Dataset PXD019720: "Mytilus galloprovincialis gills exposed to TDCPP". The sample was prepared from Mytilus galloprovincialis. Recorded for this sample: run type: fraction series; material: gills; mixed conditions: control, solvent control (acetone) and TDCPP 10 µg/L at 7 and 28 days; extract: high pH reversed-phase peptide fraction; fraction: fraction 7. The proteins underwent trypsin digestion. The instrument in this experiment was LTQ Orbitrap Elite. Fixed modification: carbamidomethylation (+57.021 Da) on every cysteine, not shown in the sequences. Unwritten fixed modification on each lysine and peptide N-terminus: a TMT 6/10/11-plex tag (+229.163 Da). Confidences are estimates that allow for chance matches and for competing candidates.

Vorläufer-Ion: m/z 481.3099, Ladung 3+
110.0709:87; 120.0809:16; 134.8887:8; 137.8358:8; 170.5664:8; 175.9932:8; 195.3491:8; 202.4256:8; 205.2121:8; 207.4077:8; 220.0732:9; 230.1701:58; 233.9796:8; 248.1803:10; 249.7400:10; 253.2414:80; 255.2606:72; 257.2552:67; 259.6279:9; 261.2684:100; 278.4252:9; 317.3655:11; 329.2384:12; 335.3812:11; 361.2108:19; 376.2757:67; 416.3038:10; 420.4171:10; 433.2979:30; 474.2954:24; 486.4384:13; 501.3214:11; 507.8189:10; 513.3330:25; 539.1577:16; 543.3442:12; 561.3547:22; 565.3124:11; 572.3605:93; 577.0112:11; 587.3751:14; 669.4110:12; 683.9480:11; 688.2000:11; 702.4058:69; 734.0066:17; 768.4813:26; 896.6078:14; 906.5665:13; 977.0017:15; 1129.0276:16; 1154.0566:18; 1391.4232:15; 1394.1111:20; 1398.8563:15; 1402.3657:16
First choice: GLTAPVIQGK, probability 99%
Elemental formula: C60[13C]8H118N14[15N]2O17; Monoisotopic mass: 1440.9070 Da; Matched intensity: 25%; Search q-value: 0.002; Taxon: Mytilus galloprovincialis; Order taken from the database: G1-T3
Fragment matches:
110.0709:87 [?]; 120.0809:16 [?]; 134.8887:8 [?]; 137.8358:8 [?]; 170.5664:8 [?]; 175.9932:8 [?]; 195.3491:8 [?]; 202.4256:8 [?]; 205.2121:8 [?]; 207.4077:8 [?]; 220.0732:9 [?]; 230.1701:58 [tag ion]; 233.9796:8 [?]; 248.1803:10 [?]; 249.7400:10 [?]; 253.2414:80 [?]; 255.2606:72 [?]; 257.2552:67 [?]; 259.6279:9 [?]; 261.2684:100 [?]; 278.4252:9 [?]; 317.3655:11 [?]; 329.2384:12 [?]; 335.3812:11 [?]; 361.2108:19 [?]; 376.2757:67 [y1]; 416.3038:10 [?]; 420.4171:10 [?]; 433.2979:30 [y2]; 474.2954:24 [?]; 486.4384:13 [?]; 501.3214:11 [b3]; 507.8189:10 [?]; 513.3330:25 [?]; 539.1577:16 [?]; 543.3442:12 [y3-H2O]; 561.3547:22 [y3]; 565.3124:11 [?]; 572.3605:93 [b4]; 577.0112:11 [?]; 587.3751:14 [?]; 669.4110:12 [b5]; 683.9480:11 [?]; 688.2000:11 [?]; 702.4058:69 [?]; 734.0066:17 [?]; 768.4813:26 [b6]; 896.6078:14 [?]; 906.5665:13 [?]; 977.0017:15 [?]; 1129.0276:16 [?]; 1154.0566:18 [?]; 1391.4232:15 [?]; 1394.1111:20 [?]; 1398.8563:15 [?]; 1402.3657:16 [?]